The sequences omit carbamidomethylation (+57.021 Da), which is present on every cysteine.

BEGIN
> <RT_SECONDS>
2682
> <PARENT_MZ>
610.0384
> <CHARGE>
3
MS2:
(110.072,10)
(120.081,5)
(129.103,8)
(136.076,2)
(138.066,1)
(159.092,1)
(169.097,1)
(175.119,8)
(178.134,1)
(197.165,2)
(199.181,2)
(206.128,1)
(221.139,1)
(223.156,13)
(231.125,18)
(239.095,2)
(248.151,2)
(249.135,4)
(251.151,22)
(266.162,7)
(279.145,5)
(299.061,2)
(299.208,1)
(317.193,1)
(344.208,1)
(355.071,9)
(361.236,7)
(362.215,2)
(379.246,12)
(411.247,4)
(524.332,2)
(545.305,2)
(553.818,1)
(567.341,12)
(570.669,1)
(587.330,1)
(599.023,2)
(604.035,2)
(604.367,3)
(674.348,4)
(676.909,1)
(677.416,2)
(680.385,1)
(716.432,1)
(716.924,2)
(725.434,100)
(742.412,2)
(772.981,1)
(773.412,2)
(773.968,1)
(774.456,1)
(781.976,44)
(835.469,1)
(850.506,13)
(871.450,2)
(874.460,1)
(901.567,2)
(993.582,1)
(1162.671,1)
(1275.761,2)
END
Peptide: KHLPASYLYRVVLLR
Confidence: highly likely, 90%
Other candidates: none close
Mods: none
Calculated mass: 1827.0883 Da
Matched intensity: 73%
Protein match: Raftlin-2 (RFTN2, Q52LD8)
Residues: 90-104
Organism: Homo sapiens
Residues the ladder does not order: A5-L14
Identified fragments: 110.072 = immonium H; 136.076 = immonium Y; 169.097 = internal-PA; 175.119 = y1; 223.156 = internal-HL-28; 248.151 = b2-18; 249.135 = b2-17; 251.151 = internal-HL; 266.162 = b2; 361.236 = b3-18; 379.246 = b3; 567.341 = y14^3; 604.035 = parent-18^3; 604.367 = parent-17^3; 676.909 = y11^2; 677.416 = y11^2 13C; 716.432 = y12-18^2; 716.924 = y12-17^2; 725.434 = y12^2; 781.976 = y13^2; 850.506 = y14^2; 901.567 = y7-17

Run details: The sample was taken from Homo sapiens. Proteolysis was carried out with trypsin. Fragmentation was carried out by HCD.